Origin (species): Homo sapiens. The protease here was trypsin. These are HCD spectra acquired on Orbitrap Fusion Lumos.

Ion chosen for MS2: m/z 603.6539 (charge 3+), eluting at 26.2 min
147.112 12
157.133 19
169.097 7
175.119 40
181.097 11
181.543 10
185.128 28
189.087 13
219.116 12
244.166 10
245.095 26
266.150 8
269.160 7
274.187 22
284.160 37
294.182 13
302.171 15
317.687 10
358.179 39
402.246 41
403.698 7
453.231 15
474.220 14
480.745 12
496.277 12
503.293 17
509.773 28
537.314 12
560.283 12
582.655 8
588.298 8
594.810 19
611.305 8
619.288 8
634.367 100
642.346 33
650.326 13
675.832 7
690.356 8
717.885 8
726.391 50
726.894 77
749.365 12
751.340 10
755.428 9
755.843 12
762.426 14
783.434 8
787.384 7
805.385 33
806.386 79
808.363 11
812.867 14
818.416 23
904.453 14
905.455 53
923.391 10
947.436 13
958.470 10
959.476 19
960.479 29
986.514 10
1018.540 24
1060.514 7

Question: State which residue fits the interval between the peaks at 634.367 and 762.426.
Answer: The match is glutamine (Q): gap 128.059, residue mass 128.059.

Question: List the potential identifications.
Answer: M[Oxidation]PLPAPSLSHQPPPAPR
Match probability: 99%

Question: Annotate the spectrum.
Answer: 634.367 = y6; 726.894 = y14^2 isotope; 726.391 = y14^2; 175.119 = y1; 358.179 = b3; 642.346 = y12^2; 245.095 = b2; 762.426 = y7; 294.182 = b3-64; 650.326 = internal-PSLSHQ; 537.314 = y5; 181.097 = b2-64; 986.514 = y9; 317.687 = y6^2; 588.298 = b11^2; 717.885 = y14-17^2; 266.150 = internal-PAP; 269.160 = y5^2
Looks chimeric with: STLVGHDTFTK/2 at m/z 603.31, with 147.112 = y1; 189.087 = b2; 302.171 = b3; 496.277 = y4; 611.305 = y5; 805.385 = y7; 904.453 = y8